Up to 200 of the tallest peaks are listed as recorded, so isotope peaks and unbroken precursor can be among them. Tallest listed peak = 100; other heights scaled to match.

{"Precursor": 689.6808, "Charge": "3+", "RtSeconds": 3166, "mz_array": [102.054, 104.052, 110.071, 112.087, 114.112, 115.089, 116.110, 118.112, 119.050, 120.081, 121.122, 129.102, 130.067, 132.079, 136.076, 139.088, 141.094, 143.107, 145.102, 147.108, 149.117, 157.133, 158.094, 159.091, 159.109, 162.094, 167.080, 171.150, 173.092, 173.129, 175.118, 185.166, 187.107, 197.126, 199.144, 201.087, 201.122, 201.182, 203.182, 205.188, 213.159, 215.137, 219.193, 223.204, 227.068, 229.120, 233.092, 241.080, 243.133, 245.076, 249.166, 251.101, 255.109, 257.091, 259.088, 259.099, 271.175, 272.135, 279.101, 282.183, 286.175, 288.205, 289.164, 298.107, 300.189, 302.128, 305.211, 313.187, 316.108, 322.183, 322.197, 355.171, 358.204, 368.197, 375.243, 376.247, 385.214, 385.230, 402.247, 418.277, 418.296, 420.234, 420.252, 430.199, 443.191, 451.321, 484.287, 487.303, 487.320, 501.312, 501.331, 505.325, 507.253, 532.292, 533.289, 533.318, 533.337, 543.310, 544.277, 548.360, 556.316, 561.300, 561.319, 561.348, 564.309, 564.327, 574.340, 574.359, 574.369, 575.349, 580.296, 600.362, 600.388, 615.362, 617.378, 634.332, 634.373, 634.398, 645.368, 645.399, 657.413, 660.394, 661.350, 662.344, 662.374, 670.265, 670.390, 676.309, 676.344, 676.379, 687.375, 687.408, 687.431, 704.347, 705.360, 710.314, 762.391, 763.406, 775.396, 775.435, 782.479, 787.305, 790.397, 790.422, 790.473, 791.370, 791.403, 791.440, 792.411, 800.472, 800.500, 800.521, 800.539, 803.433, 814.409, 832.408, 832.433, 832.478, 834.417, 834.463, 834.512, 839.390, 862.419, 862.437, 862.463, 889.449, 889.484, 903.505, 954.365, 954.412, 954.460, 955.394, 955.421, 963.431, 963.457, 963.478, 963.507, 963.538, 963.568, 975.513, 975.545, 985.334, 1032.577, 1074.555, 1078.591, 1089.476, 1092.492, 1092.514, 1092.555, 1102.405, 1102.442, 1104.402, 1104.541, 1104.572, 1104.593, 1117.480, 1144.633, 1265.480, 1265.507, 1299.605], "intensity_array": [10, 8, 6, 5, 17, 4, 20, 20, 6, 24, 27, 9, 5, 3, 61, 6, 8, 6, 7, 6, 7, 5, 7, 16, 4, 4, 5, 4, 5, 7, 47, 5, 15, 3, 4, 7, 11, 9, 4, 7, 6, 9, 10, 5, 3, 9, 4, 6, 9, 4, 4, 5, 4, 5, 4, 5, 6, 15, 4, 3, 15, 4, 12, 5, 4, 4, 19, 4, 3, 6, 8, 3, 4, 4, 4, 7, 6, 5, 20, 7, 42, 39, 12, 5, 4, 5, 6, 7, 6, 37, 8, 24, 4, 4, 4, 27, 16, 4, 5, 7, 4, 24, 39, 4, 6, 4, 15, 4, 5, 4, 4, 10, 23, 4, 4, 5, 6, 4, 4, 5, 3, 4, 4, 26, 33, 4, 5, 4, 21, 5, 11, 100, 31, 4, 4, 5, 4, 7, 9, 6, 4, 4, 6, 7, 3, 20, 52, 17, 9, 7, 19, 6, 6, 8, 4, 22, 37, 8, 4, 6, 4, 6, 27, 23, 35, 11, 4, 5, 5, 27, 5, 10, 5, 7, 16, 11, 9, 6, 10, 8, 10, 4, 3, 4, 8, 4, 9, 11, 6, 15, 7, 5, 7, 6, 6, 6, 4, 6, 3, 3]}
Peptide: [iTRAQ8plex]-DLEEALEMGVDWSLR
Confidence: very strong
Formula: C83[13C]7H143N22[15N]O30S
Monoisotopic mass: 2066.0297 Da
Error: -4.4 ppm
Organism: Felis catus
Measured neutral mass: 2066.021 Da
Fragment annotation:
E immonium: 102.05
M immonium: 104.05
R-NH3 immonium: 112.09
reporter: 114.11
reporter: 116.11
reporter: 118.11
reporter: 121.12
y_1-NH3: 158.09
W immonium: 159.09
y_1: 175.12
y_2-NH3: 271.18
y_2: 288.21
whole tag: 305.21
y_3-NH3: 358.20
b_1: 420.23
a_2: 505.33
b_2: 533.32
y_4-H2O: 543.31
y_4-NH3: 544.28
y_4: 561.32
a_3: 634.37
b_3: 662.37
y_5: 676.34
y_6: 775.40
b_4: 791.40
b_4 isotope: 792.41
y_7-H2O: 814.41
y_7: 832.43
b_5: 862.44
y_8: 963.48
b_6: 975.55
y_9: 1092.51
b_7: 1104.57

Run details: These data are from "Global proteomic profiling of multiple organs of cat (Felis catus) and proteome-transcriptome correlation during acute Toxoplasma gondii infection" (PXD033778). The sample is from Felis catus. Recorded for this sample: time: 7 days post-infection. Enzyme: trypsin. Recorded on TripleTOF 5600.